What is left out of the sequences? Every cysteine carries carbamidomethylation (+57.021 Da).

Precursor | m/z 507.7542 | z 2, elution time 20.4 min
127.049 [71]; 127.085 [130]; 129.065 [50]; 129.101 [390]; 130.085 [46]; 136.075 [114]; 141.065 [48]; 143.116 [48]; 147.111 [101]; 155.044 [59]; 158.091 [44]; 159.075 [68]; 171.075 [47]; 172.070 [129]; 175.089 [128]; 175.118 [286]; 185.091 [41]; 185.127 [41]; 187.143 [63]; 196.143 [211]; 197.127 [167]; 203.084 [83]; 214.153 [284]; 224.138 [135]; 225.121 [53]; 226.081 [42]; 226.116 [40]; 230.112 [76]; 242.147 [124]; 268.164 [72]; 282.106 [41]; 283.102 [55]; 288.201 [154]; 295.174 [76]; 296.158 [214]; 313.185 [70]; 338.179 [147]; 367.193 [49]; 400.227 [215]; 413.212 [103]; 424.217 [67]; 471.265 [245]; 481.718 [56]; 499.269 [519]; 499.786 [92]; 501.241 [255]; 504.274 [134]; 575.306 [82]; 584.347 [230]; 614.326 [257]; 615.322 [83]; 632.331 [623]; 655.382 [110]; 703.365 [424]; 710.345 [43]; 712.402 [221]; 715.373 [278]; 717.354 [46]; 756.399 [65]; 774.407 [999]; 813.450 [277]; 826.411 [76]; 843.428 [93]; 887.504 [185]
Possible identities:
1) GNQTLYYR	very high
Error: +0.8 ppm; Cleavages seen: 6 of 7; Measured neutral mass: 1013.494 Da
Peak assignments: 175.118 y(1) | 338.179 y(2) | 501.241 y(3) | 614.326 y(4) | 715.373 y(5) | 843.428 y(6) | 172.070 b(2) | 158.091 y(1)-NH3 | 826.411 y(6)-NH3 | 413.212 y(6)-H2O 2+ | 155.044 b(2)-NH3 | 283.102 b(3)-NH3 | 136.075 immonium Y

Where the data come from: The sample was digested using trypsin. The peptide ions were fragmented by HCD; the mass spectrometer was Orbitrap Exploris 480.